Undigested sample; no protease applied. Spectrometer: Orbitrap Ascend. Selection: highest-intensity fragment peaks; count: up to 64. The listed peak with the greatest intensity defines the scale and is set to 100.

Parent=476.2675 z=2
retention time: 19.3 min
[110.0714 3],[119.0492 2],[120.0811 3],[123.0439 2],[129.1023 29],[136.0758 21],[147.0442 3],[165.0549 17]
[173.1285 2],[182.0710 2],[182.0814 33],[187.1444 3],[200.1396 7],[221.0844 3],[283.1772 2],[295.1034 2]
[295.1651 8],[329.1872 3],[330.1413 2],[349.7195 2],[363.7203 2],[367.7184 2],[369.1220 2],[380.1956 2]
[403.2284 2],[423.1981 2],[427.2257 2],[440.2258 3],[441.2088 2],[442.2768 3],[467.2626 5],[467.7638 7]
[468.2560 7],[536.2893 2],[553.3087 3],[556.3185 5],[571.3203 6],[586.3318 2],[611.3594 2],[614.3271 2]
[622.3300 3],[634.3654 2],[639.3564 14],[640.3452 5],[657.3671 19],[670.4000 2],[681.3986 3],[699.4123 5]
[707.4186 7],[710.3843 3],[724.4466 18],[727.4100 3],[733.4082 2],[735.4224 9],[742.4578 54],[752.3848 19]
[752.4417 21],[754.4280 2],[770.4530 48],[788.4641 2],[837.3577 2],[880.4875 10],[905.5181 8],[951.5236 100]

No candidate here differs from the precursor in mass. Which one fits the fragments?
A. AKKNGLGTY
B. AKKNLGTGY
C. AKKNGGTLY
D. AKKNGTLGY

C; AKKNGGTLY.

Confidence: 0.99
Peak annotations:
parent	951.5236
a8	742.4578
b8	770.4530
y1	182.0814
imm. Y	136.0758
b8-H2O	752.4417
b7	657.3671
b7-H2O	639.3564
y8	880.4875
y2	295.1651
b2	200.1396
parent-H2O^2	467.2626
b6	556.3185
b7-NH3	640.3452
b7^2	329.1872
b4	442.2768
internal NGGT	330.1413